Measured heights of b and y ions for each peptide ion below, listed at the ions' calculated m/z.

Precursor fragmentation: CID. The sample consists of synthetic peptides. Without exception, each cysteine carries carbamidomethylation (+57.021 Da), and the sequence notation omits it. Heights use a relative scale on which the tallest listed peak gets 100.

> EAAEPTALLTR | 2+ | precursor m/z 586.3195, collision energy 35
175.119 ... 1% <y1>
201.087 ... 15% <b2>
272.124 ... 2% <b3>
276.167 ... 6% <y2>
287.190 ... 1% <y5^2>
337.713 ... 1% <y6^2>
386.240 ... 28% <y7^2>
389.251 ... 15% <y3>
401.167 ... 11% <b4>
450.761 ... 2% <y8^2>
486.280 ... 2% <y9^2>
498.219 ... 1% <b5>
502.335 ... 9% <y4>
521.798 ... 1% <y10^2>
573.372 ... 5% <y5>
599.267 ... 1% <b6>
670.304 ... 1% <b7>
674.420 ... 2% <y6>
771.472 ... 100% <y7>
783.388 ... 3% <b8>
896.472 ... 1% <b9>
900.515 ... 5% <y8>
971.552 ... 5% <y9>
997.520 ... 1% <b10>
1042.589 ... 1% <y10>

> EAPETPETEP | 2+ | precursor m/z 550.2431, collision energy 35
201.087 ... 1% <b2>
245.113 ... 2% <y2>
298.140 ... 1% <b3>
346.161 ... 4% <y3>
427.182 ... 9% <b4>
475.203 ... 9% <y4>
528.230 ... 96% <b5>
572.256 ... 83% <y5>
625.283 ... 2% <b6>
673.304 ... 12% <y6>
754.325 ... 6% <b7>
802.346 ... 1% <y7>
855.373 ... 12% <b8>
899.399 ... 7% <y8>
970.436 ... 1% <y9>
984.416 ... 100% <b9>

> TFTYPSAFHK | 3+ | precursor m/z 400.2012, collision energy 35
142.589 ... 1% <y2^2>
147.113 ... 1% <y1>
216.124 ... 1% <y3^2>
249.123 ... 18% <b2>
251.642 ... 1% <y4^2>
284.172 ... 1% <y2>
343.685 ... 9% <y6^2>
350.171 ... 1% <b3>
425.216 ... 4% <y7^2>
431.240 ... 2% <y3>
475.740 ... 100% <y8^2>
502.277 ... 2% <y4>
513.234 ... 1% <b4>
526.745 ... 1% <b9^2>
549.274 ... 5% <y9^2>
589.309 ... 1% <y5>
610.287 ... 1% <b5>
686.362 ... 17% <y6>
697.319 ... 1% <b6>
768.356 ... 1% <b7>
849.425 ... 1% <y7>

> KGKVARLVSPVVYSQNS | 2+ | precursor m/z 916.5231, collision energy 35
314.219 ... 3% <b3>
348.151 ... 3% <y3>
413.287 ... 1% <b4>
426.793 ... 1% <b8^2>
435.183 ... 6% <y4>
470.309 ... 1% <b9^2>
484.324 ... 1% <b5>
568.369 ... 4% <b11^2>
598.247 ... 15% <y5>
617.903 ... 17% <b12^2>
640.425 ... 6% <b6>
697.315 ... 9% <y6>
699.435 ... 26% <b13^2>
710.383 ... 1% <y13^2>
742.951 ... 20% <b14^2>
753.509 ... 7% <b7>
796.384 ... 1% <y7>
806.980 ... 33% <b15^2>
823.965 ... 4% <y15^2>
852.476 ... 100% <y16^2>
852.578 ... 100% <b8>
864.002 ... 56% <b16^2>
893.436 ... 35% <y8>
939.610 ... 18% <b9>
980.468 ... 25% <y9>
1036.663 ... 2% <b10>
1079.537 ... 2% <y10>
1135.731 ... 40% <b11>
1192.621 ... 2% <y11>
1234.799 ... 87% <b12>
1348.722 ... 4% <y12>
1397.863 ... 37% <b13>
1419.759 ... 9% <y13>
1484.895 ... 7% <b14>
1518.828 ... 5% <y14>
1612.953 ... 2% <b15>
1646.922 ... 1% <y15>
1703.944 ... 1% <y16>
1726.996 ... 1% <b16>

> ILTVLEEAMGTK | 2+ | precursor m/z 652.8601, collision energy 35
227.175 ... 16% <b2>
248.160 ... 4% <y2>
305.182 ... 26% <y3>
328.223 ... 11% <b3>
383.176 ... 1% <y7^2>
427.292 ... 15% <b4>
436.222 ... 29% <y4>
439.718 ... 2% <y8^2>
489.252 ... 2% <y9^2>
507.260 ... 18% <y5>
539.776 ... 16% <y10^2>
540.376 ... 33% <b5>
596.318 ... 27% <y11^2>
636.302 ... 36% <y6>
669.418 ... 7% <b6>
765.345 ... 74% <y7>
798.461 ... 9% <b7>
869.498 ... 18% <b8>
878.429 ... 74% <y8>
977.497 ... 29% <y9>
1000.538 ... 22% <b9>
1057.560 ... 6% <b10>
1078.545 ... 100% <y10>
1158.608 ... 19% <b11>
1191.629 ... 3% <y11>

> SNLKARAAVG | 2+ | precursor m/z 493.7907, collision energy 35
175.108 ... 5% <y2>
202.082 ... 60% <b2>
237.145 ... 1% <y5^2>
246.145 ... 1% <y3>
315.166 ... 18% <b3>
317.182 ... 1% <y4>
335.703 ... 4% <b6^2>
336.711 ... 9% <y7^2>
371.222 ... 6% <b7^2>
393.253 ... 44% <y8^2>
406.741 ... 28% <b8^2>
450.275 ... 14% <y9^2>
456.275 ... 72% <b9^2>
473.283 ... 17% <y5>
514.298 ... 5% <b5>
544.320 ... 100% <y6>
670.399 ... 6% <b6>
672.415 ... 82% <y7>
741.437 ... 4% <b7>
785.499 ... 22% <y8>
812.474 ... 17% <b8>
899.542 ... 1% <y9>
911.542 ... 1% <b9>